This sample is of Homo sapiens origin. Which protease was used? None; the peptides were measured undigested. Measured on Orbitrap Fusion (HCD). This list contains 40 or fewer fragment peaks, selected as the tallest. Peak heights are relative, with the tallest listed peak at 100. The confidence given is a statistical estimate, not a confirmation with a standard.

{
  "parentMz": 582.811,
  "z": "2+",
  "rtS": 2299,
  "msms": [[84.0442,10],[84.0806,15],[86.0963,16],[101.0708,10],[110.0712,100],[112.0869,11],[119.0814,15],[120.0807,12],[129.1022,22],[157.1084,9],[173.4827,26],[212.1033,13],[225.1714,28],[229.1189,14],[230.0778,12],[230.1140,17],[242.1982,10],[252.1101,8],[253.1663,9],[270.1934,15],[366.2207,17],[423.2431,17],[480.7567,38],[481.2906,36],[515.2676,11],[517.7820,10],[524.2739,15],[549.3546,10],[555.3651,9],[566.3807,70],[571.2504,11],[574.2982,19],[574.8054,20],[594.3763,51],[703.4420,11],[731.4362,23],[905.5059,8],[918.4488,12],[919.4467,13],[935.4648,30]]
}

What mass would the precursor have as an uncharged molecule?
With 1.00728 as the proton mass, (m/z − 1.00728) × 2 = 1163.607 Da.

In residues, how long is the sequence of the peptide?
A total of 10 residues.

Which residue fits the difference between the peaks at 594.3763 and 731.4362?
For a gap of 137.0599, the match is histidine (H), with residue mass 137.0589.

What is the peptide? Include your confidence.
RLPNLHNDSV
Match confidence: 99%

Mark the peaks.
86.0963: immonium L/I
110.0712: immonium H
112.0869: immonium R-NH3
212.1033: internal PN
230.0778: internal ND
242.1982: a2
252.1101: internal HN
253.1663: b2-NH3
270.1934: b2
366.2207: b6(2+)
423.2431: b7(2+)
480.7567: b8(2+)
481.2906: b4
515.2676: b9-H2O(2+)
524.2739: b9(2+)
566.3807: a5
571.2504: y5
574.2982: precursor-NH3(2+)
574.8054: precursor-NH3(2+) M+1
594.3763: b5
703.4420: a6
731.4362: b6

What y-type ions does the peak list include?
y5.